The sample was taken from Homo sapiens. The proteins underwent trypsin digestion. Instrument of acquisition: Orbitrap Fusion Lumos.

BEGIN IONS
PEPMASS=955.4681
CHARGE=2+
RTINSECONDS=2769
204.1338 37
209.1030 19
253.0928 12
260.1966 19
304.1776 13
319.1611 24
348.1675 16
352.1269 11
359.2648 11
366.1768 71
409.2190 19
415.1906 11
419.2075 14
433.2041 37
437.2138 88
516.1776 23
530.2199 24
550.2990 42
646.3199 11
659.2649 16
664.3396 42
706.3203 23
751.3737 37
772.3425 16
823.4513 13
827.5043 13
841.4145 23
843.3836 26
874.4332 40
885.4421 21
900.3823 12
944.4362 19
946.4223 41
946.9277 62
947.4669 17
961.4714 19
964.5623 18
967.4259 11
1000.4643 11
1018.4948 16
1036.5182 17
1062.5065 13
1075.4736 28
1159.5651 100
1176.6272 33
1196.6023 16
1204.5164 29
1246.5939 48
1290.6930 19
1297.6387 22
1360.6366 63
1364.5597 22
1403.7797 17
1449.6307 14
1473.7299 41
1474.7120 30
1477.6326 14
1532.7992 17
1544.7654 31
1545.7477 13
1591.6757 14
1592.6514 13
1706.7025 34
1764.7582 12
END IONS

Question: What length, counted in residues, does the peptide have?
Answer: Residues: 17.

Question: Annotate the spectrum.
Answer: 1159.57 y10, 437.21 b4, 366.18 b3, 1360.64 y12, 1246.59 y11, 664.34 b6, 550.30 b5, 1473.73 y13, 874.43 y7, 751.37 b7, 1544.77 y14, 841.41 y15^2, 516.18 internal-PC[Carbamidomethyl]EE, 961.47 y8, 209.10 internal-HA, 260.20 y2, 409.22 a4, 944.44 y8-NH3, 1018.49 b10-H2O, 348.17 b3-H2O, 419.21 b4-H2O, 1062.51 y9, 253.09 internal-DH, 359.26 y3

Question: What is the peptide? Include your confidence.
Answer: LDHALNSPTSPC[Carbamidomethyl]EEVIK
Estimated confidence: high, 99%

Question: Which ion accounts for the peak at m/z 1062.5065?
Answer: What appears at m/z 1062.5065 is y9, namely the last 9 residues (TSPCEEVIK), charge 1+.

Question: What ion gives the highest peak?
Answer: What appears at m/z 1159.5651 is y10, namely the last 10 residues (PTSPCEEVIK), charge 1+.

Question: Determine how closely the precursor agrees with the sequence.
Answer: Calculation gives m/z 955.4698, hence an error of -1.8 ppm.